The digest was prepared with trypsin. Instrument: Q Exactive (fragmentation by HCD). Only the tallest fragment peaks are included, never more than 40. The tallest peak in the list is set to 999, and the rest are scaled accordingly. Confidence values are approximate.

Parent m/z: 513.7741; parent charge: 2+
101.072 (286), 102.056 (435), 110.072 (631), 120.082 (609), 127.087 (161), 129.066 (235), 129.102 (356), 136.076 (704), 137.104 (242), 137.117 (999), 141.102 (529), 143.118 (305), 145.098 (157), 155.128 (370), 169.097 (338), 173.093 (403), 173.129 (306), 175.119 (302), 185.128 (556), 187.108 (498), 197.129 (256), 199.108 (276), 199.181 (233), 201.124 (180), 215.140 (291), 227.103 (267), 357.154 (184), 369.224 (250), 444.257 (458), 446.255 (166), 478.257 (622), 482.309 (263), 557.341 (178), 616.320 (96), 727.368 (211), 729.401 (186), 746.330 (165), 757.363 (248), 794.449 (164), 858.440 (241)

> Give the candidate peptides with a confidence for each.
1) APEIM[Oxidation]LNSK[Label:13C(6)15N(2)] | good, 90%

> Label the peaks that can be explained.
{"155.128": "y1+ +K[Label:13C(6)15N(2)]", "616.320": "y5+", "729.401": "y6+ +I", "858.440": "y7+ +E", "478.257": "y8++ +P", "169.097": "b2+ +AP", "137.117": "y1-H2O+", "794.449": "y7-CH4SO+", "446.255": "y8-CH4SO++", "141.102": "a2+", "102.056": "immonium E"}

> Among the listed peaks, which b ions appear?
b2.

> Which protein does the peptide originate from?
Mitogen-activated protein kinase 1 (MAPK1, P28482, Homo sapiens), residues 195 to 203 (shared; other genes: 1).